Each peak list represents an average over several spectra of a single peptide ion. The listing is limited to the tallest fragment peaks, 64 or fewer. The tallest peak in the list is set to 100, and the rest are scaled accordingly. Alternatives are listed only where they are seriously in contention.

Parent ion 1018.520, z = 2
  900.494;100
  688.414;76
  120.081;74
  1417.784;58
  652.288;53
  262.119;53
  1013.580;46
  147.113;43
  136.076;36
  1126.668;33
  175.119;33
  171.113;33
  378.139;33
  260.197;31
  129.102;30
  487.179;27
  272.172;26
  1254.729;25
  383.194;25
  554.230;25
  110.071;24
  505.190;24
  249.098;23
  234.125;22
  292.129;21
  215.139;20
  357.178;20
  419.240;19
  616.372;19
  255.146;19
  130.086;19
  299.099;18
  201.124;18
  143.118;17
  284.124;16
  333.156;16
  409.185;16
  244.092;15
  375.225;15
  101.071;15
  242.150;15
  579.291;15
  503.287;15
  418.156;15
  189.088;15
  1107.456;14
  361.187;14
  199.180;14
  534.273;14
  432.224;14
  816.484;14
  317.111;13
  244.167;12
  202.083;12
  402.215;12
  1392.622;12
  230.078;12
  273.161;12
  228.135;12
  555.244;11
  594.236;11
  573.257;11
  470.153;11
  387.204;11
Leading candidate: STDN[+0.9840]SIYQLLPDAVVFPR, very strong, 98%
Modifications: deamidation on N4
Elemental formula: C92H142N22O30
Calculated mass: 2035.0262 Da
Backbone bonds with an ion: 10 of 17
Protein's organism: Escherichia coli
Order taken from the database: S1-T2, D3-I6, P11-D12, A13-V15
Ion assignments: 175.119: y1 +R, 272.172: y2 +P, 419.240: y3 +F, 688.414: y6 +AVV, 900.494: y8 +PD, 1013.580: y9 +L, 1126.668: y10 +L, 1254.729: y11 +Q, 1417.784: y12 +Y, 189.088: b2 +ST, 255.146: y2-NH3, 402.215: y3-NH3, 284.124: int. PDA, 383.194: int. PDAV, 101.071: immonium Q, 120.081: immonium F, 136.076: immonium Y

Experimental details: The sample derives from Escherichia coli. The peptide ions were fragmented by HCD.